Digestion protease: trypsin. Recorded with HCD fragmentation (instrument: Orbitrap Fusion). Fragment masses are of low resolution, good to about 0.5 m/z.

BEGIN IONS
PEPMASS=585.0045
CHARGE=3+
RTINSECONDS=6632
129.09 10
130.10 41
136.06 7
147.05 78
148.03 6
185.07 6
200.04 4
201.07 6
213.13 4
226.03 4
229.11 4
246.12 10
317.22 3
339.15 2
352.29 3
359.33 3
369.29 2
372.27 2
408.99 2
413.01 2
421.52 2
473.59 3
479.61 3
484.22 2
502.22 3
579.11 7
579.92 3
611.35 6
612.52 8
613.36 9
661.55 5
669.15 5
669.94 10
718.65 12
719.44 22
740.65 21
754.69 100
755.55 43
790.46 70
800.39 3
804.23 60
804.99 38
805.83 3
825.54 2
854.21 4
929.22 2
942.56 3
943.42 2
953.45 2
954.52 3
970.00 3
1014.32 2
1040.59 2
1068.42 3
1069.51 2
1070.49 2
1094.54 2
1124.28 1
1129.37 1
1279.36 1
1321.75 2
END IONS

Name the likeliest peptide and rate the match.
VIRLEVNEDRIVAVQ 99%

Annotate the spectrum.
- 129.09: y1-18
- 130.10: y1-17
- 147.05: y1
- 213.13: b2
- 229.11: y2-17
- 246.12: y2
- 317.22: y3
- 352.29: b3-17
- 369.29: b3
- 413.01: b7^2+
- 579.11: p-18^3+
- 611.35: b5
- 718.65: b12^2+
- 754.69: b13^2+
- 800.39: y7
- 804.23: b14^2+
- 953.45: b8
- 1068.42: b9
- 1069.51: b9 isotope

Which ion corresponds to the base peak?
m/z: 754.69 | Ion: b13^2+ | Description: the first 13 residues (VIRLEVNEDRIVA), charge 2+

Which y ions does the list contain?
y1, y2, y3 and y7.